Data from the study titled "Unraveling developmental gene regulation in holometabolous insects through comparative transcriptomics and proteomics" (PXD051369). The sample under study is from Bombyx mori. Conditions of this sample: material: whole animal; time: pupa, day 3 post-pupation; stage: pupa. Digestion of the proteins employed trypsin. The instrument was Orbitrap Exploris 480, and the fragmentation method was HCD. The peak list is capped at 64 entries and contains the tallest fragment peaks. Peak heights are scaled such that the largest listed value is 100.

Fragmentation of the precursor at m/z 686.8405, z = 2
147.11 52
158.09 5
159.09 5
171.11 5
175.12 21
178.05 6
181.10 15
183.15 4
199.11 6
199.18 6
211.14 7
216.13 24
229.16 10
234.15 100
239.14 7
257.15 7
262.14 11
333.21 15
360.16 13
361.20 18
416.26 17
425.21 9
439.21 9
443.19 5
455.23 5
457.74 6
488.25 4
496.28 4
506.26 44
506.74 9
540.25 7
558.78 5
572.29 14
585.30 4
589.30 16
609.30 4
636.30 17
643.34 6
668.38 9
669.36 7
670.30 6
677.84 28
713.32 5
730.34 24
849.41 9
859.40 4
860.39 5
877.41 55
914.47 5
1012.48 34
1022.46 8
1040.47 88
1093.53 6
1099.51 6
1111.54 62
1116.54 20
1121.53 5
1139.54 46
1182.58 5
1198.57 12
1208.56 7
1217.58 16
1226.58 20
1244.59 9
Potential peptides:
* [+42.0106]-LTSDRDFYVSK | highly likely, 85%
Mods: acetylation on the N-terminus; Calculated mass: 1371.6670 Da; Error: -0.4 ppm
Marked peaks:
147.11,y1
216.13,y2-18
229.16,a2
234.15,y2
239.14,b2-18
257.15,b2
333.21,y3
439.21,b7(2+)
457.74,y7(2+)
496.28,y4
506.74,y8-17(2+)
558.78,y9(2+)
609.30,y10(2+)
643.34,y5
677.84,parent-18(2+)
713.32,b6-17
730.34,b6
859.40,b7-18
877.41,b7
914.47,y7
1012.48,y8-17
1022.46,b8-18
1040.47,b8
1099.51,y9-17
1111.54,a9
1116.54,y9
1121.53,b9-18
1139.54,b9
1198.57,a10
1208.56,b10-18
1217.58,y10
1226.58,b10